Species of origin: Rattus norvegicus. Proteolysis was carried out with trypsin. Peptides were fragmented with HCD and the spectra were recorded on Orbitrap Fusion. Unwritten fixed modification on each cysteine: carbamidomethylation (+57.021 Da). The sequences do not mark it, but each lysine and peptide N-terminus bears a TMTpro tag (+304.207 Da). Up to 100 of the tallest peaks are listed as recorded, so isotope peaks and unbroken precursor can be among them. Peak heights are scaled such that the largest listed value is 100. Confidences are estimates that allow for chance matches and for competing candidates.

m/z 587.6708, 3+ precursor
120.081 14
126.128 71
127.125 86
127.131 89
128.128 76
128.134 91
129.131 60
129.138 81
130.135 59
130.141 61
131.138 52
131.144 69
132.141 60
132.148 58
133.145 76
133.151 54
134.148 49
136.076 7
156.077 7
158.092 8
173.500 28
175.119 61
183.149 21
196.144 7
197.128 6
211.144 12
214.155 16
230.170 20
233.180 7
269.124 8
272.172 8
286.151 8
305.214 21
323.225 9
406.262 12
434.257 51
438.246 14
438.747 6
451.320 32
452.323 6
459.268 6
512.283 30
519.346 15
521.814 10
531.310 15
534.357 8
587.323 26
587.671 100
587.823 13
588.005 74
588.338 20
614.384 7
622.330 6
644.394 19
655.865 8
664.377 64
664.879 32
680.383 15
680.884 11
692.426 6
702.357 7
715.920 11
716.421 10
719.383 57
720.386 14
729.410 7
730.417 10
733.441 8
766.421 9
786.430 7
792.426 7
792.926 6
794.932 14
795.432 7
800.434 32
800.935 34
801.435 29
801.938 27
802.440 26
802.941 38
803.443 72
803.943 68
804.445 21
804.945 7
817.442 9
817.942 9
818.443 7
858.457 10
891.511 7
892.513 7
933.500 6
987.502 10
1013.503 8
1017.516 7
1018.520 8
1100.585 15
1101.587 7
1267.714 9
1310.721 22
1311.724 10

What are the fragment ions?
175.119 = y1, 459.268 = y4, 622.330 = y5, 719.383 = y6, 438.246 = y7(2+), 664.377 = y11(2+), 434.257 = b1, 531.310 = b2, 644.394 = b3, 521.814 = b6(2+), 680.383 = b9(2+), 158.092 = y1-17, 286.151 = y2-17, 702.357 = y6-17, 858.457 = y7-17, 987.502 = y8-17, 1100.585 = y9-17, 1310.721 = y11-17, 655.865 = y11-17(2+), 406.262 = a1, 587.671 = precursor(3+), 183.149 = internal PI-28, 211.144 = internal PI, 136.076 = imm(Y), 305.214 = tag ion, 126.128 = reporter, 127.125 = reporter, 127.131 = reporter, 128.128 = reporter, 128.134 = reporter, 129.131 = reporter, 129.138 = reporter, 130.135 = reporter, 130.141 = reporter, 131.138 = reporter, 131.144 = reporter, 132.141 = reporter, 132.148 = reporter, 133.145 = reporter, 133.151 = reporter, 134.148 = reporter, 438.747 = y7(2+) 13C, 588.005 = precursor(3+) 13C, 588.338 = precursor(3+) 13C2, 664.879 = y11(2+) 13C, 680.884 = b9(2+) 13C, 720.386 = y6 13C, 1101.587 = y9-17 13C, 1311.724 = y11-17 13C

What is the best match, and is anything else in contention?
EPILERPYGVQR (secure)

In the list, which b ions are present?
b1, b2, b3, b6 and b9.

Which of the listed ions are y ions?
y1, y4, y5, y6, y7 and y11.

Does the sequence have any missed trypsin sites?
Count: 0.